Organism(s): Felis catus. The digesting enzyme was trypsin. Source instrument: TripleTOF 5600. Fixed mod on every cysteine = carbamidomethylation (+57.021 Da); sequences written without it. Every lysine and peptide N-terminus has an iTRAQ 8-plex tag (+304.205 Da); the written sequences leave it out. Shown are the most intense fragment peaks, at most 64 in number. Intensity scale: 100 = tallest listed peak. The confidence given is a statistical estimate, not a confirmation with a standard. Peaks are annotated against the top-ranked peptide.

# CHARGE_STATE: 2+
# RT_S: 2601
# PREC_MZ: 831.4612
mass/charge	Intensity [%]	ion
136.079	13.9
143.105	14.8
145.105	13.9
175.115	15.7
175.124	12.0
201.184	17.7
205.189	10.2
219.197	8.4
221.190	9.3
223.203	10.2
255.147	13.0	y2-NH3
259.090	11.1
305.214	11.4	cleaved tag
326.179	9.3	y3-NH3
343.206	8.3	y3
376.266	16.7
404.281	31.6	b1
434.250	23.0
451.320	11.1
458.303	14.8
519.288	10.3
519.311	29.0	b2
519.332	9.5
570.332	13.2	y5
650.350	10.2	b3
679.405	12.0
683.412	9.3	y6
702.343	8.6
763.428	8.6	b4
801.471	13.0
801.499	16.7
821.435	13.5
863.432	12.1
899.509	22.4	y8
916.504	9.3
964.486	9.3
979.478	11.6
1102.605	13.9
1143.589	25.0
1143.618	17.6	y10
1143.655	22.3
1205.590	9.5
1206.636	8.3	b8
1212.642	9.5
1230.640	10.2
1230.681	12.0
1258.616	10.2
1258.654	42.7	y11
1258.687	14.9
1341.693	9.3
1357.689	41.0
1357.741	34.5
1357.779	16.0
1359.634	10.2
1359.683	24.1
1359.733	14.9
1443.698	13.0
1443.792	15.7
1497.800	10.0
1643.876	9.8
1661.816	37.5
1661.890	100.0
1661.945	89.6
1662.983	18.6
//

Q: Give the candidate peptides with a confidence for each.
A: VDMLSEINIAPR (prob. 0.99)

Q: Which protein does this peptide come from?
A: CCR4-NOT transcription complex subunit 1 (CNOT1, A0ABI7VZ54), residues 2152 to 2163.